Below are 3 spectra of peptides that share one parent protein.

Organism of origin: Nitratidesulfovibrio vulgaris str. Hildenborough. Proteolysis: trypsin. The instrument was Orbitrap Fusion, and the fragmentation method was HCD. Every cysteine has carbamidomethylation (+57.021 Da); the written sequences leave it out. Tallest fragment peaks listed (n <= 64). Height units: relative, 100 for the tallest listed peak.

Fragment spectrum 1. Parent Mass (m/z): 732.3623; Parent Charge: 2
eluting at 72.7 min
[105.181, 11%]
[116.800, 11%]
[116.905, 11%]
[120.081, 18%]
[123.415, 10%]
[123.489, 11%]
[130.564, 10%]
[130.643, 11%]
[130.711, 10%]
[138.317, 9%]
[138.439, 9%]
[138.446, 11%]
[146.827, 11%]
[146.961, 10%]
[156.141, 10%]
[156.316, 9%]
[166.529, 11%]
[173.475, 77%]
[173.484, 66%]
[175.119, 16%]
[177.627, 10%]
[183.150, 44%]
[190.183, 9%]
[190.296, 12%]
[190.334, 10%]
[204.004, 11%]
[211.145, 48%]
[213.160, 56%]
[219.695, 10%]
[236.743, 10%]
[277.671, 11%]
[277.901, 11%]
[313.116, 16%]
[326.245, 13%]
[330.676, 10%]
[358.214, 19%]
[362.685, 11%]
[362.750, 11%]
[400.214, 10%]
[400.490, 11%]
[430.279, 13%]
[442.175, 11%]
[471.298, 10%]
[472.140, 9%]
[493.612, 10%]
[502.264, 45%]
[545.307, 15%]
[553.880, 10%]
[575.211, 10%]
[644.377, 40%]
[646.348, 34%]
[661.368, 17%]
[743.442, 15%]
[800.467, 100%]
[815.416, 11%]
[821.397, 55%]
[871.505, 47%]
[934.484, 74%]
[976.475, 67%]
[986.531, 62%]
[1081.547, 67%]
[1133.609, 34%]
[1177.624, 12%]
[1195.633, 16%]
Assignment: EGGSFDAGVVDALAR
Est. probability: 99%
Lower-ranked matches: none
Explained peaks: 175.12 y1, 430.28 y4, 545.31 y5, 644.38 y6, 743.44 y7, 800.47 y8, 871.51 y9, 986.53 y10, 1133.61 y11, 313.12 b4-H2O, 575.21 b6-H2O, 120.08 immonium F
Probably mixed in: ATPLFLCSNLTAR/2 at m/z 732.39, with 661.37 y6, 821.40 y7, 934.48 y8, 1081.55 y9

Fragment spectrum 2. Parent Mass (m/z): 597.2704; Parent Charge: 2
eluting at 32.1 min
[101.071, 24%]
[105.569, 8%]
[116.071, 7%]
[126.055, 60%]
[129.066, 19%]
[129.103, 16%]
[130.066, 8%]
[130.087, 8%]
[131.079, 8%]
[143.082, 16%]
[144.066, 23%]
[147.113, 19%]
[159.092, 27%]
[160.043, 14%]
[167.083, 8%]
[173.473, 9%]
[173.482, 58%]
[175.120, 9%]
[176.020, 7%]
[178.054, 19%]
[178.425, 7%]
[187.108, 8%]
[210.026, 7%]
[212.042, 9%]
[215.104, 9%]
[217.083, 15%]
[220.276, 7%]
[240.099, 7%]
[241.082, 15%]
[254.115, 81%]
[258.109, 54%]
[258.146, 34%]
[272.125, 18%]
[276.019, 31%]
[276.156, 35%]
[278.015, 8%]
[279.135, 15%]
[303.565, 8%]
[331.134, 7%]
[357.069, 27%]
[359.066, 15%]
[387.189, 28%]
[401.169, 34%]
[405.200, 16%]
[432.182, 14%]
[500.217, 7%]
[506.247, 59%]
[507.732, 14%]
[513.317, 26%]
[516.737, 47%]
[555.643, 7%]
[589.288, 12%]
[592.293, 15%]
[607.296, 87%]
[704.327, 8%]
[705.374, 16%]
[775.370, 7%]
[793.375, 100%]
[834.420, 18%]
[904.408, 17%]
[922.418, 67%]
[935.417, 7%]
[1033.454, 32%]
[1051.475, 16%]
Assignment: [Acetyl]-TQEWTTEEK
Est. probability: 99%
Lower-ranked matches: none
Explained peaks: 147.11 y1, 276.16 y2, 405.20 y3, 506.25 y4, 607.30 y5, 793.38 y6, 922.42 y7, 144.07 b1, 272.13 b2, 401.17 b3, 129.10 y1-H2O, 130.09 y1-NH3, 258.15 y2-H2O, 387.19 y3-H2O, 589.29 y5-H2O, 775.37 y6-H2O, 904.41 y7-H2O, 1033.45 y8-NH3, 516.74 y8-H2O++, 254.12 b2-H2O, 116.07 a1, 240.10 internal QE-H2O, 258.11 internal QE, 101.07 immonium Q, 159.09 immonium W

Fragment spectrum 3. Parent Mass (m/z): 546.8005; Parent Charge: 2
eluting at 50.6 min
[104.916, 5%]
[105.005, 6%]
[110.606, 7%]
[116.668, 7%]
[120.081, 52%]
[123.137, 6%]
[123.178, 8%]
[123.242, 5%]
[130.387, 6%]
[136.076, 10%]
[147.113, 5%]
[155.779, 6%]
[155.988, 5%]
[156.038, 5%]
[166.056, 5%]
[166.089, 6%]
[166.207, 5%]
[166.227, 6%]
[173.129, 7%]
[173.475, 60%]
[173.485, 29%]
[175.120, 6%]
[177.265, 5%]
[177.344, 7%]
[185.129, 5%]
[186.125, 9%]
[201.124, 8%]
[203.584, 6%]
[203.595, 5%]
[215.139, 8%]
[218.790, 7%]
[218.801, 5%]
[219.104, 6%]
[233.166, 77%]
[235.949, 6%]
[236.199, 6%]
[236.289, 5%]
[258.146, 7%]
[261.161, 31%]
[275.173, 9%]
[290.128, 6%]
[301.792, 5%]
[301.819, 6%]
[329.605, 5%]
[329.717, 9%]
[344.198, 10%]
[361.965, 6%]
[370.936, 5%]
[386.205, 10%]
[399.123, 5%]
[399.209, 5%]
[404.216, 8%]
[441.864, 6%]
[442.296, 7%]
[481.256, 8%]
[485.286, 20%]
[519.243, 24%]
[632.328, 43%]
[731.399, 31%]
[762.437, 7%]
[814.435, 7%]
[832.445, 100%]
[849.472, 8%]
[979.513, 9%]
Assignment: LFTVIDEQK
Est. probability: 99%
Lower-ranked matches: none
Explained peaks: 147.11 y1, 275.17 y2, 404.22 y3, 519.24 y4, 632.33 y5, 731.40 y6, 832.45 y7, 979.51 y8, 261.16 b2, 258.15 y2-NH3, 386.21 y3-H2O, 814.44 y7-H2O, 481.26 y8-H2O++, 344.20 b3-H2O, 233.17 a2, 173.13 internal TV-CO, 201.12 internal TV, 120.08 immonium F

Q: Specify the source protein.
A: HD domain/sensory box protein (DVU_1020, Q72DA9).

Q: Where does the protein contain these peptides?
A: TQEWTTEEK (2-10), LFTVIDEQK (372-380), EGGSFDAGVVDALAR (668-682).

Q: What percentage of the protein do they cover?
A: Out of 701 residues, 33; that is 5%.